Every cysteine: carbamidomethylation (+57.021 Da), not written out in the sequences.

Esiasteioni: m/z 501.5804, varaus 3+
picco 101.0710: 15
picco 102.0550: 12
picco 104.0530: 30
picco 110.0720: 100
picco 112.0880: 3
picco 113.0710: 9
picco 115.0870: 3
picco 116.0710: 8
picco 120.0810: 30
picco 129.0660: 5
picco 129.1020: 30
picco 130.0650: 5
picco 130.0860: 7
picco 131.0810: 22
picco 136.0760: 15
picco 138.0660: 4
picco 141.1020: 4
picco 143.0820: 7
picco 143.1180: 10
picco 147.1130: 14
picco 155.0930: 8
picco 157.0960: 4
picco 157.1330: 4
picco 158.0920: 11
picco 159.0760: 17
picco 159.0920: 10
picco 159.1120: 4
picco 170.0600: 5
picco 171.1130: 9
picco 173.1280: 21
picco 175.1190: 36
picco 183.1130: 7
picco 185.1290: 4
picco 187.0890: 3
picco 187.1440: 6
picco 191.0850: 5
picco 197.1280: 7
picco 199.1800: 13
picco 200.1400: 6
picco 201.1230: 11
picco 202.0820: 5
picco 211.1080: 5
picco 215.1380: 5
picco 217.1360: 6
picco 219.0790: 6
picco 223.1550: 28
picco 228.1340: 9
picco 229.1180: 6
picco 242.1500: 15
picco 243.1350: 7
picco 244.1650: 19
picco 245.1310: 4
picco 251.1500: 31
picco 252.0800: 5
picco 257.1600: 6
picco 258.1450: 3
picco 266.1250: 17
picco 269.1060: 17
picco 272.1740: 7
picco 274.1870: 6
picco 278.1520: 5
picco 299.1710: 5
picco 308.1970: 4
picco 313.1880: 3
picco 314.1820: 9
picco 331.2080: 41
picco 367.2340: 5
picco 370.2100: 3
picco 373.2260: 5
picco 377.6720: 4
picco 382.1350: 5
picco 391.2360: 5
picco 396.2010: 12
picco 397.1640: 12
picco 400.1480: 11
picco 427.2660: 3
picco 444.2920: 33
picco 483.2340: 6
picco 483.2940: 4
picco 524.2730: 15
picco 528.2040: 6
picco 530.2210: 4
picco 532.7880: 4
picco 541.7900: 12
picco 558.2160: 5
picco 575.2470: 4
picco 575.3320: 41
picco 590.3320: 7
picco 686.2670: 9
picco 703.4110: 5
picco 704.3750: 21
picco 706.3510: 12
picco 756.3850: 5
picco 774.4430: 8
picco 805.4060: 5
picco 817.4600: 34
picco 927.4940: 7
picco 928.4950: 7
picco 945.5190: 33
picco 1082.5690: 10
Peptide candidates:
#1 ASMMHQLEMLGVR - very high
Molecular formula: C62H107N19O18S3; Explained intensity: 60%; Bonds covered: 10 of 12; Protein: Mitochondrial division protein 1 (mdv1, Q7S8R5); Organism: Neurospora crassa
Ion assignments:
ion	m/z
imm H	110.0720
y5	575.3320
y3	331.2080
y1	175.1190
y7	817.4600
y8	945.5190
y4	444.2920
imm M	104.0530
internal-GV-CO	129.1020
a2	131.0810
y6	704.3750
internal-MH	269.1060
internal-HQ	266.1250
b2	159.0760
imm Q	101.0710
internal-QL	242.1500
y9++	541.7900
imm E	102.0550
internal-MHQ	397.1640
y1-NH3	158.0920
internal-MMH	400.1480
y9	1082.5690
internal-LG-CO	143.1180
internal-LG	171.1130
b6	686.2670
y3-NH3	314.1820
y8-NH3	928.4950
y8-H2O	927.4940
internal-LE	243.1350
internal-ML-CO	217.1360
internal-SM	219.0790
y2-NH3	257.1600
y2	274.1870
internal-MMHQ	528.2040
internal-SM-CO	191.0850
b5	558.2160
internal-LE-CO	215.1380
b9++	530.2210
internal-ML	245.1310
y9-H2O++	532.7880
internal-GV	157.0960
y4-NH3	427.2660
imm R-NH3	112.0880

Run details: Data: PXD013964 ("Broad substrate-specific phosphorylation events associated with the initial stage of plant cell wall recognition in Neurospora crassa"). Sample: Neurospora crassa. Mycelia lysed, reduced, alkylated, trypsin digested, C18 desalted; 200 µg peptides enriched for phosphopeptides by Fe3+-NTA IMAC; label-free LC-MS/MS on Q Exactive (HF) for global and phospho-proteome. Sample conditions: strain: FGSC 2489; genotype: wild type; medium: Vogel's salts, pre-grown on 2% sucrose; treatment: glucomannodextrins; dose: 2 mM; time: 2 minute. Digestion was done with trypsin.